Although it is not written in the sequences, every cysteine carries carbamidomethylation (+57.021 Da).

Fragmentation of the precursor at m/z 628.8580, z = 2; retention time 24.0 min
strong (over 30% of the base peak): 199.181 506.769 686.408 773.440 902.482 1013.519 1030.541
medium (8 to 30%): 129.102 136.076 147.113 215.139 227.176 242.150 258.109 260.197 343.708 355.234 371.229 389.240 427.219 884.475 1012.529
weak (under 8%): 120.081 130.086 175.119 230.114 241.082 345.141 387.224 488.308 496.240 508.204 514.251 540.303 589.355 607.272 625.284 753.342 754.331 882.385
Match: LIQESPTVELK
Conf.: 0.99
Precursor error: -0.7 ppm | Bonds covered: 9 of 10 | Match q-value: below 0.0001 | Organism: Homo sapiens | Residues whose order the peaks leave open: none
Annotated peaks: 199.18 a2, 773.44 y7, 1030.54 y9, 902.48 y8, 686.41 y6, 1013.52 y9-NH3, 506.77 y9-H2O++, 227.18 b2, 260.20 y2, 147.11 y1, 343.71 y6++, 389.24 y3, 258.11 internal QE, 1012.53 y9-H2O, 129.10 y1-H2O, 427.22 internal PTVE, 884.48 y8-H2O, 355.23 b3, 242.15 internal IQ, 371.23 y3-H2O, 230.11 internal QE-CO, 488.31 y4, 130.09 y1-NH3, 589.36 y5, 345.14 internal QES, 387.22 y7++, 540.30 internal PTVEL

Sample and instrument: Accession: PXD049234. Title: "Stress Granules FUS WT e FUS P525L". This sample is of Homo sapiens origin. The sample: material: stress granule immunoprecipitate; genotype: FUS P525L; treatment: anti-GFP pull-down (GFP-G3BP1); stress: sodium arsenite 0.5 mM. The digesting enzyme was trypsin. For these measurements the instrument was Orbitrap Exploris 480 and fragmentation was done by HCD.